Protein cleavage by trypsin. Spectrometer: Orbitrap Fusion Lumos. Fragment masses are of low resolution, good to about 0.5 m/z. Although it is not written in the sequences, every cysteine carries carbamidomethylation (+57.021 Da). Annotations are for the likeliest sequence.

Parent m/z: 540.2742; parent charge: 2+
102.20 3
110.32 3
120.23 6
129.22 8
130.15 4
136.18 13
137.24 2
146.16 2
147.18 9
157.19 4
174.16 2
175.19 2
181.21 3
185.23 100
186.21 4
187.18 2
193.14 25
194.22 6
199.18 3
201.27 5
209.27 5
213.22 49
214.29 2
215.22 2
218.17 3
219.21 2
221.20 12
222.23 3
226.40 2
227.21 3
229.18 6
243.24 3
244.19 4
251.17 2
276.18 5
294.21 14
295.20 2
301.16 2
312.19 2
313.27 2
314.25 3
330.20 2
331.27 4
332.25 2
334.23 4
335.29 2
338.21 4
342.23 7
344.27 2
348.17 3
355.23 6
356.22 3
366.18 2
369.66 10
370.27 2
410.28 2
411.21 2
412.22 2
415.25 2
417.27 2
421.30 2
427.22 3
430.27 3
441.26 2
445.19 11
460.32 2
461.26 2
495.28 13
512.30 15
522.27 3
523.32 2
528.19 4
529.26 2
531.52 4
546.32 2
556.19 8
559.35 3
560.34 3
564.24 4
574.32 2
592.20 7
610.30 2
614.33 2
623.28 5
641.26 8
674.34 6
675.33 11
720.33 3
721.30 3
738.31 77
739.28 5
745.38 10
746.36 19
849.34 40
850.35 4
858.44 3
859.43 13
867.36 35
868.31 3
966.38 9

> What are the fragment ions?
147.18: y1 +K
294.21: y2 +F
512.30: y3 +W[+31.9898]
641.26: y4 +E
738.31: y5 +P
369.66: y5²⁺
867.36: y6 +E
966.38: y7 +V
213.22: b2 +LV
342.23: b3 +E
129.22: y1-H2O
276.18: y2-H2O
495.28: y3-NH3
623.28: y4-H2O
720.33: y5-H2O
721.30: y5-NH3
421.30: b4-H2O
185.23: a2
314.25: a3
120.23: imm. F
739.28: y5+i
868.31: y6+i

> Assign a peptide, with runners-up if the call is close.
LVEPEW[+31.9898]FK
Posterior probability: 90%

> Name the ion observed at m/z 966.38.
Peak m/z 966.38 -> y7: the last 7 residues (VEPEWFK), charge 1+.